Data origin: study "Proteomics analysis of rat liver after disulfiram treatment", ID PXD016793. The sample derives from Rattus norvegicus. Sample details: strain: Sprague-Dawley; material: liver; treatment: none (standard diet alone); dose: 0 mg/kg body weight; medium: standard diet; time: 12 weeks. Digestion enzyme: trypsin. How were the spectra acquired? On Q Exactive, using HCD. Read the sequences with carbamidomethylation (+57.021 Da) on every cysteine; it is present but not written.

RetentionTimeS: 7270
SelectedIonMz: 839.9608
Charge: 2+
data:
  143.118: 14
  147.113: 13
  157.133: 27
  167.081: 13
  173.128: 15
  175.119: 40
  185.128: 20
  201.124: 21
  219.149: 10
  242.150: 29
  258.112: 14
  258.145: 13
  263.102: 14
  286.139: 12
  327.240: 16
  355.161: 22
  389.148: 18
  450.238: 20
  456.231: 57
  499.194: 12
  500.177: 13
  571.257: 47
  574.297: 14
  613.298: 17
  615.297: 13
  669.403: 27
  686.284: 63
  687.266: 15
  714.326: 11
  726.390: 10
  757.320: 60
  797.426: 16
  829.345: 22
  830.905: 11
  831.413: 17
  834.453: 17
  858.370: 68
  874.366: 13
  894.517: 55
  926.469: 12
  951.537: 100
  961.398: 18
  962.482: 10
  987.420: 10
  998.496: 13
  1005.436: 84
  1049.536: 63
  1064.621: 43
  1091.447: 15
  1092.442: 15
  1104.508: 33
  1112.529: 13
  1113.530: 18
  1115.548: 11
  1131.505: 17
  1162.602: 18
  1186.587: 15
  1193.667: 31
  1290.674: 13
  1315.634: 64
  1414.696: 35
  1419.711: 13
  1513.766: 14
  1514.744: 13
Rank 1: N[+0.9840]GISLELGPQPQGVLR (prob. 90%)
Formula: C73H123N21O24
Calculated mass: 1677.9050 Da
Mass error: +1.2 ppm
Explained intensity: 22%
Bonds covered: 7 of 15
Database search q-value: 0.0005
Protein match: N-acyl-aromatic-L-amino acid amidohydrolase (carboxylate-forming) (Acy3, Q5M876)
Protein positions: 173-188
Taxon: Rattus norvegicus
Order taken from the database: N1-I3, S4-L5, P9-Q10, P11-L15
Matched peaks: y1 (175.119), y6 (669.403), y8 (894.517), y9 (951.537), y10 (1064.621), y11 (1193.667), b3 (286.139), b6 (615.297), b4-18 (355.161), a3 (258.145)